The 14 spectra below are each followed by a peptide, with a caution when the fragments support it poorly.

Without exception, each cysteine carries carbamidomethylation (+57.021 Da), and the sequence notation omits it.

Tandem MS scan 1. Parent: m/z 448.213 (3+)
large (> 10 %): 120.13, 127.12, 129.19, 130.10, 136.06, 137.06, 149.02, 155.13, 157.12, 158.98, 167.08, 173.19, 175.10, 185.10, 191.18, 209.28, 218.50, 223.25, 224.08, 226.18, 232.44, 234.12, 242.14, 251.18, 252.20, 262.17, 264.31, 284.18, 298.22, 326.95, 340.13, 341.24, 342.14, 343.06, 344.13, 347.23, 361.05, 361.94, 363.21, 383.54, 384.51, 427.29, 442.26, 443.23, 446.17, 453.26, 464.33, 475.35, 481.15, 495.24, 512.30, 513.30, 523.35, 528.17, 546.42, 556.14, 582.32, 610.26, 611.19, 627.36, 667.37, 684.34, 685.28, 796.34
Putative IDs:
1. M(ox)AAHTMGNATVGR(+10) | 75%
2. MAAHTM(ox)GNATVGR(+10) | 20%
Organism: Homo sapiens
Fragment annotation for the leading candidate:
mz,ion
185.10,y1
242.14,y2
341.24,y3
442.26,y4
513.30,y5
627.36,y6
684.34,y7
528.17,b5
167.08,y1-H2O
224.08,y2-H2O
495.24,y5-H2O
443.23,y4 isotope
685.28,y7 isotope

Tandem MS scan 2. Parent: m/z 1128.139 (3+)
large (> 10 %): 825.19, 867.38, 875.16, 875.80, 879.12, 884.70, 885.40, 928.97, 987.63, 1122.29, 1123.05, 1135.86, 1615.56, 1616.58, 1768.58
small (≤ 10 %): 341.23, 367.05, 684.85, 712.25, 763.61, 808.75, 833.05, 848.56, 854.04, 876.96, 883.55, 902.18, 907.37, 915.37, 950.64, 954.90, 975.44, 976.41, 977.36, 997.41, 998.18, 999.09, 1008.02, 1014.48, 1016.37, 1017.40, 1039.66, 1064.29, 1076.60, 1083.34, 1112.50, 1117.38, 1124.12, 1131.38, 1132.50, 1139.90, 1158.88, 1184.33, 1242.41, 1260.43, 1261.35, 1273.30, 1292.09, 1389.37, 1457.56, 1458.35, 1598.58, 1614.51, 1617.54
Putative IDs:
1. K(+8)DDSEEEK(+8)EK(+8)EEDPGSHEEDDESSEQGEK(+8) | 99%
Organism: Homo sapiens
Fragment annotation:
mz,ion
341.23,y3
1016.37,y9
1131.38,y10
1260.43,y11
1389.37,y12
884.70,y16++
367.05,b3
712.25,b6
1615.56,b13
885.40,b15++
928.97,b16++
1457.56,b25++
1598.58,b13-NH3
1117.38,b19-H2O++
875.80,y16-NH3++ or y16-H2O++
1614.51,b28++ or y28-H2O++
1122.29,prec-H2O+++
1132.50,y10 isotope
1261.35,y11 isotope
1616.58,b13 isotope

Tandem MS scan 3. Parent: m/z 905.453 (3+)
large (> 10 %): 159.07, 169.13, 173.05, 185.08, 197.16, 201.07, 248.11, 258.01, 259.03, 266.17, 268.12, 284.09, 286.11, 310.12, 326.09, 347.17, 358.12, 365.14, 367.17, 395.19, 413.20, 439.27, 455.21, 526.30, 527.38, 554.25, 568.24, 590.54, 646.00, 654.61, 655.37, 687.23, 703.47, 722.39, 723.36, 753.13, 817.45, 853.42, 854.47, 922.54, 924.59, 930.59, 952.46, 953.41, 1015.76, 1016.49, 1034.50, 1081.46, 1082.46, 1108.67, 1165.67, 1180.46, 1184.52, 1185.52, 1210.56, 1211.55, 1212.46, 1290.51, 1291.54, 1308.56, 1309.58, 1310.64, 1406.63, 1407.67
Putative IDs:
1. EK(+8)VWAHYEEQPVEEVMPVLEEK(+8) | 99%
Organism: Homo sapiens
Fragment annotation:
mz,ion
284.09,y2
413.20,y3
526.30,y4
722.39,y6
853.42,y7
952.46,y8
1081.46,y9
1210.56,y10
1406.63,y12
266.17,b2
365.14,b3
1180.46,b9
1308.56,b10
703.47,b11++
753.13,b12++
817.45,b13++
395.19,y3-H2O
248.11,b2-H2O
347.17,b3-H2O
1034.50,b8-NH3
1290.51,b10-H2O
922.54,b15-H2O++ or b7
159.07,imm. W
527.38,y4 isotope
723.36,y6 isotope
854.47,y7 isotope
953.41,y8 isotope
1211.55,y10 isotope
1407.67,y12 isotope

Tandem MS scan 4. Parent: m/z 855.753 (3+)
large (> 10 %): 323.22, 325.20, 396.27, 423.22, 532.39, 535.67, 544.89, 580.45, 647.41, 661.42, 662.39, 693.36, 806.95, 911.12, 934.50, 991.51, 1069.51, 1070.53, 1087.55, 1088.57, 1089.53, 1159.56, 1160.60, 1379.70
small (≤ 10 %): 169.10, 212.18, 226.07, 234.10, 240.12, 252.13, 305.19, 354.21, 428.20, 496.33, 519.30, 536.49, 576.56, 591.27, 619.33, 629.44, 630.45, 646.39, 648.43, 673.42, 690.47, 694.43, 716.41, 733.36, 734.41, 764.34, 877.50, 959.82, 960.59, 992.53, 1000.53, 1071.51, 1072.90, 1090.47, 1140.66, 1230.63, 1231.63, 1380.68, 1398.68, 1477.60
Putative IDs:
1. DK(+8)APVQPQQS(ph)PAAAPGGTDEK(+8)PSGK(+8) | 99%
Organism: Homo sapiens
Fragment annotation:
mz,ion
212.18,y2
396.27,y4
532.39,y5
661.42,y6
877.50,y8
934.50,y9
991.51,y10
496.33,y10++
1088.57,y11
544.89,y11++
1159.56,y12
580.45,y12++
1230.63,y13
1398.68,y15
252.13,b2
323.22,b3
519.30,b5
647.41,b6
1000.53,b9
1477.60,b14
1070.53,y11-H2O
911.12,y19-H3PO4++
234.10,b2-H2O
305.19,b3-H2O
629.44,b6-H2O
630.45,b6-NH3
1069.51,b10-H3PO4
1379.70,b14-H3PO4
690.47,b14-H3PO4++
619.33,b12-H3PO4++ or a6
648.43,b6 isotope
992.53,y10 isotope
1089.53,y11 isotope
1160.60,y12 isotope
1231.63,y13 isotope
1380.68,b14-H3PO4 isotope

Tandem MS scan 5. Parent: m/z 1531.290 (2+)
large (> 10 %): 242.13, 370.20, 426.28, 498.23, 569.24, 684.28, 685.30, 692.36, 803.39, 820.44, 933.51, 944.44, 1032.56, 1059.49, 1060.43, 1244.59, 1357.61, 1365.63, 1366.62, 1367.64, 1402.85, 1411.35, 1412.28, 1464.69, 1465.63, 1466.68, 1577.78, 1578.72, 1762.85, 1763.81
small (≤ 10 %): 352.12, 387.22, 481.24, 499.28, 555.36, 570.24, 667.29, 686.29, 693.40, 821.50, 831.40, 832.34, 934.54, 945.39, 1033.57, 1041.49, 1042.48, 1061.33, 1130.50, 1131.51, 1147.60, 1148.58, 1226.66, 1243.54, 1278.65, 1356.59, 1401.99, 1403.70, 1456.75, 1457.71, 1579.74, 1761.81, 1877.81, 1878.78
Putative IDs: unknown

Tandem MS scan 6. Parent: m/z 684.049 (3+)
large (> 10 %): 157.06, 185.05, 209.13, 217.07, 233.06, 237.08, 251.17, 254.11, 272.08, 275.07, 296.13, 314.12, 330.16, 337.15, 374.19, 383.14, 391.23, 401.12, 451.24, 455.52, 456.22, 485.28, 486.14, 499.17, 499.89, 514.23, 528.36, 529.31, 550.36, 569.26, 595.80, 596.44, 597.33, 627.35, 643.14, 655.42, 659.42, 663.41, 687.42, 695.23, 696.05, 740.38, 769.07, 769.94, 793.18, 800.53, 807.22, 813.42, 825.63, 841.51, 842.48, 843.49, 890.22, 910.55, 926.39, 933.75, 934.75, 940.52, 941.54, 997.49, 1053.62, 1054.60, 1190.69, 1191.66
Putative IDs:
1. SPSELFAQHIVTIVHHVK(+8) | 99%
Organism: Homo sapiens
Fragment annotation:
mz,ion
254.11,y2
391.23,y3
528.36,y4
627.35,y5
314.12,y5++
740.38,y6
841.51,y7
940.52,y8
1053.62,y9
1190.69,y10
595.80,y10++
695.23,y12++
769.07,y13++
825.63,y14++
933.75,y16++
185.05,b2
272.08,b3
401.12,b4
514.23,b5
997.49,b9
499.17,b9++
374.19,y3-NH3
383.14,b4-H2O
157.06,a2
890.22,y15++ or b16-H2O++
529.31,y4 isotope
842.48,y7 isotope
941.54,y8 isotope
1054.60,y9 isotope
1191.66,y10 isotope

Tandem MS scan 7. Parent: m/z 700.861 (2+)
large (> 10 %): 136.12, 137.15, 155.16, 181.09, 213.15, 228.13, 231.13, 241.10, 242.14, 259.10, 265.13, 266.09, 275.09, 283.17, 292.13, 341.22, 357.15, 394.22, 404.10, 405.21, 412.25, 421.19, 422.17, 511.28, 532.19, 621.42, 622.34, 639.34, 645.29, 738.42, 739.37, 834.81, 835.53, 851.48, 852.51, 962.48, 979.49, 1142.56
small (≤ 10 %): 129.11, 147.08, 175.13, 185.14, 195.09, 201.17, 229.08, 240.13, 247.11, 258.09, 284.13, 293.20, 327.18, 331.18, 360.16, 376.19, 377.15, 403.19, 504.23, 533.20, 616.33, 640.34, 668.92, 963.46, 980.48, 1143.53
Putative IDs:
1. EEYQLVQVEQK(+8) | 99%
Organism: Homo sapiens
Fragment annotation:
mz,ion
155.16,y1
283.17,y2
412.25,y3
511.28,y4
639.34,y5
738.42,y6
851.48,y7
979.49,y8
1142.56,y9
259.10,b2
422.17,b3
265.13,y2-H2O
622.34,y5-NH3
241.10,b2-H2O
404.10,b3-H2O
532.19,b4-H2O
645.29,b5-H2O
231.13,a2
394.22,a3
136.12,imm. Y
640.34,y5 isotope
739.37,y6 isotope
852.51,y7 isotope
980.48,y8 isotope
1143.53,y9 isotope

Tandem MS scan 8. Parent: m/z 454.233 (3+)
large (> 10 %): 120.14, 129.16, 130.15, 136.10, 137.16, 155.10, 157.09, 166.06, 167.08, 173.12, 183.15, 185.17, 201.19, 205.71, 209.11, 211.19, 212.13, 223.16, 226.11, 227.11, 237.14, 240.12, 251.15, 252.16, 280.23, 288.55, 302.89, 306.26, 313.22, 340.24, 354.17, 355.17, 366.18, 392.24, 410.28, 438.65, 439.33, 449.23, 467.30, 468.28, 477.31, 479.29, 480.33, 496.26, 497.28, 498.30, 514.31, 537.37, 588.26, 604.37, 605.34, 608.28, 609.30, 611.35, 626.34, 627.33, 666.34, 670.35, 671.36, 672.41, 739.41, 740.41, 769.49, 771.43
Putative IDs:
1. QQDLHLESPQR(+10) | 99%
Organism: Homo sapiens
Fragment annotation:
mz,ion
185.17,y1
313.22,y2
157.09,y2++
410.28,y3
497.28,y4
626.34,y5
739.41,y6
392.24,y3-H2O
479.29,y4-H2O
240.12,b2-NH3
354.17,b3-H2O
467.30,b4-H2O or b8-H2O++
498.30,y4 isotope
627.33,y5 isotope
740.41,y6 isotope

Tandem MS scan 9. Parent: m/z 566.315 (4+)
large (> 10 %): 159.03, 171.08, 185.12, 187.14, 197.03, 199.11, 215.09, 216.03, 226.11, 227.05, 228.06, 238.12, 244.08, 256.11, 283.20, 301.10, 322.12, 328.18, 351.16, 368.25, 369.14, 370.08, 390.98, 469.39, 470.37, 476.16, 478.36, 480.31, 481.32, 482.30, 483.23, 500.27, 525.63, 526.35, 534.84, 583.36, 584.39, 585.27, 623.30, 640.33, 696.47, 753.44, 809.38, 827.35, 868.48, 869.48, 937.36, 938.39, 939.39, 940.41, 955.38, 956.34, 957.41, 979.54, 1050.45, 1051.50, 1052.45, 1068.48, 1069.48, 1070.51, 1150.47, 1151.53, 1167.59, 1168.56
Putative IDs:
1. QLNHFWEIVVQDGITLITK(+8) | 99%
Organism: Homo sapiens
Fragment annotation:
mz,ion
256.11,y2
369.14,y3
185.12,y3++
482.30,y4
583.36,y5
696.47,y6
753.44,y7
868.48,y8
640.33,b5
955.38,b7
478.36,b7++
1068.48,b8
534.84,b8++
1167.59,b9
238.12,y2-H2O
351.16,y3-H2O
979.54,y9-NH3
476.16,b4-NH3
623.30,b5-NH3
809.38,b6-NH3
937.36,b7-H2O
1050.45,b8-H2O
1051.50,b8-NH3
328.18,a3
938.39,b7-NH3 or b16-H2O++
159.03,imm. W
370.08,y3 isotope
483.23,y4 isotope
869.48,y8 isotope
956.34,b7 isotope
1052.45,b8-NH3 isotope
1069.48,b8 isotope
1168.56,b9 isotope

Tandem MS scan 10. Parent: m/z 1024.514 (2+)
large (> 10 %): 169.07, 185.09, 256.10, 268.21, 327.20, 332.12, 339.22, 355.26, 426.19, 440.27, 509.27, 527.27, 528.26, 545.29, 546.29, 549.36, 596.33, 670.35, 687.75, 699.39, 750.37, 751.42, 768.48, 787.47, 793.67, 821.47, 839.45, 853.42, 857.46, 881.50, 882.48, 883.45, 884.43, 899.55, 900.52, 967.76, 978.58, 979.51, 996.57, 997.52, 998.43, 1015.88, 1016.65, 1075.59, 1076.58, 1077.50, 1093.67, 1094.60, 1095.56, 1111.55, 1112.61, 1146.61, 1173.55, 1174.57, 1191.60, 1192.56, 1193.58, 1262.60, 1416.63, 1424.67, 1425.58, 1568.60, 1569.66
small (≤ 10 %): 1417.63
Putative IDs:
1. SPAVATSTAAPPPPSS(ph)PLPSK(+8) | 90%
2. SPAVATSTAAPPPPS(ph)SPLPSK(+8) | 10%
Organism: Homo sapiens
Fragment annotation for the leading candidate:
mz,ion
339.22,y3
549.36,y5
997.52,y9
1191.60,y11
1262.60,y12
185.09,b2
256.10,b3
355.26,b4
426.19,b5
527.27,b6
857.46,b10
699.39,y6-NH3
899.55,y9-H3PO4
979.51,y9-H2O
996.57,y10-H3PO4
1093.67,y11-H3PO4
1173.55,y11-H2O
1174.57,y11-NH3
509.27,b6-H2O
596.33,b7-H2O
768.48,b9-H2O
839.45,b10-H2O
327.20,a4
883.45,y8-NH3 or y19-H3PO4++
998.43,y9 isotope
1192.56,y11 isotope

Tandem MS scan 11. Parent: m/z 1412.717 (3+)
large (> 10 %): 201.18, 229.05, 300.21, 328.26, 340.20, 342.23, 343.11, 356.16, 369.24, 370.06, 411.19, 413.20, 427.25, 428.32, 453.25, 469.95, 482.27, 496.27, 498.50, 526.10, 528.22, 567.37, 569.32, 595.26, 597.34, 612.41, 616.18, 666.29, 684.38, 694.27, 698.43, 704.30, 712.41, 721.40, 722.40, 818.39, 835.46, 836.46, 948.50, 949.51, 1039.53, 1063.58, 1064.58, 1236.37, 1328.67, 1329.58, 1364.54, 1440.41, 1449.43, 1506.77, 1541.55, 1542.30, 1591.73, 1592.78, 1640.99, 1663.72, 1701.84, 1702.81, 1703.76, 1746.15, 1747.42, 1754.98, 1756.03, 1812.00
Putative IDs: none found

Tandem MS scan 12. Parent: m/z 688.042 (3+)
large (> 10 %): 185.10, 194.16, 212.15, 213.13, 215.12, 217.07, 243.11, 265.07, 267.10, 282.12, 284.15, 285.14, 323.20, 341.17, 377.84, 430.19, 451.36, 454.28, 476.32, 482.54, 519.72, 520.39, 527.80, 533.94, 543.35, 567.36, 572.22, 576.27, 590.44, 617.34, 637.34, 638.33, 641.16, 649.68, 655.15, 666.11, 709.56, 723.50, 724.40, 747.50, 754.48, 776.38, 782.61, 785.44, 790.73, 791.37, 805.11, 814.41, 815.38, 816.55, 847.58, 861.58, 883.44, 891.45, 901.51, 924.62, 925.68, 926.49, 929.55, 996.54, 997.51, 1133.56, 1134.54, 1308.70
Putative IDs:
1. DR(+10)PGK(+8)PLFHLEHYIEGK(+8) | 99%
Organism: Homo sapiens
Fragment annotation:
mz,ion
212.15,y2
341.17,y3
454.28,y4
617.34,y5
754.48,y6
377.84,y6++
883.44,y7
996.54,y8
1133.56,y9
567.36,y9++
641.16,y10++
814.41,y13++
543.35,y13+++
891.45,y15++
649.68,y16+++
282.12,b2
572.22,b5
782.61,b7
929.55,b8
533.94,b9++
590.44,b10++
1308.70,b11
655.15,b11++
723.50,b12++
805.11,b13++
861.58,b14++
194.16,y2-H2O
997.51,y8 isotope
1134.54,y9 isotope

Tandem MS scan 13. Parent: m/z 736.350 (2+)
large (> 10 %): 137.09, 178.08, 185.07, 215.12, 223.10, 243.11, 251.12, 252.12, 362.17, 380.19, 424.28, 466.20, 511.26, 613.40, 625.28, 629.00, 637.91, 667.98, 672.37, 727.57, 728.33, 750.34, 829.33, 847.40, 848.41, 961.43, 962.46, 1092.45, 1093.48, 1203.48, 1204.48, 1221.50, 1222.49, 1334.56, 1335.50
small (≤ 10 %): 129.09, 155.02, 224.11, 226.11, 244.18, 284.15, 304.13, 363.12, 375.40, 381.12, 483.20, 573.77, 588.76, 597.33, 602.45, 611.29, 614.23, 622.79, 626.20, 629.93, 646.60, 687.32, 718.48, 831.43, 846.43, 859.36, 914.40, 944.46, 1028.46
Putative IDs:
1. HLEMNPHFGSHR(+10) | 99%
Organism: Homo sapiens
Fragment annotation:
mz,ion
185.07,y1
466.20,y4
613.40,y5
750.34,y6
847.40,y7
424.28,y7++
961.43,y8
1092.45,y9
1221.50,y10
611.29,y10++
1334.56,y11
667.98,y11++
251.12,b2
380.19,b3
511.26,b4
625.28,b5
859.36,b7
304.13,y2-H2O
829.33,y7-H2O
944.46,y8-NH3
1203.48,y10-H2O
602.45,y10-H2O++
362.17,b3-H2O
223.10,a2
483.20,a4
597.33,a5
727.57,prec-H2O++
363.12,b3-H2O isotope
381.12,b3 isotope
614.23,y5 isotope
626.20,b5 isotope
848.41,y7 isotope
962.46,y8 isotope
1093.48,y9 isotope
1222.49,y10 isotope
1335.50,y11 isotope

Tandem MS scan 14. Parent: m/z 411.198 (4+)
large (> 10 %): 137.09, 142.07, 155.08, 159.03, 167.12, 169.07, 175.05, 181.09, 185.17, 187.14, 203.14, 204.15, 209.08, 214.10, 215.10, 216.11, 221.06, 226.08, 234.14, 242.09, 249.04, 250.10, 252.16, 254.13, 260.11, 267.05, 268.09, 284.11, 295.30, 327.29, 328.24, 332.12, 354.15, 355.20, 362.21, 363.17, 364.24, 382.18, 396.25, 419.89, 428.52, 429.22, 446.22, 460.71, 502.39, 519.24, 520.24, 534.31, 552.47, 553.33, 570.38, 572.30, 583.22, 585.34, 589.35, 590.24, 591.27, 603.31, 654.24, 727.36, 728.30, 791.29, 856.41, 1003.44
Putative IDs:
1. TGTITTFEHAHNM(ox)R(+10) | 99%
Organism: Homo sapiens
Fragment annotation:
mz,ion
185.17,y1
332.12,y2
446.22,y3
583.22,y4
654.24,y5
791.29,y6
396.25,y6++
460.71,y7++
534.31,y8++
159.03,b2
260.11,b3
187.14,b4++
167.12,y1-H2O
242.09,b3-H2O

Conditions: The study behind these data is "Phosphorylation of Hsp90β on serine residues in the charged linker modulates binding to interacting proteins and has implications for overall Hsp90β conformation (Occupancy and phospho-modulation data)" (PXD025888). Species: Homo sapiens. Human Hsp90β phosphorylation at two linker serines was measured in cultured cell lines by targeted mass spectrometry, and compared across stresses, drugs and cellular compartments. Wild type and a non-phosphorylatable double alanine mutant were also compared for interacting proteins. Instrument: Orbitrap Fusion. Low-resolution MS/MS; allow 0.5 m/z on fragment masses.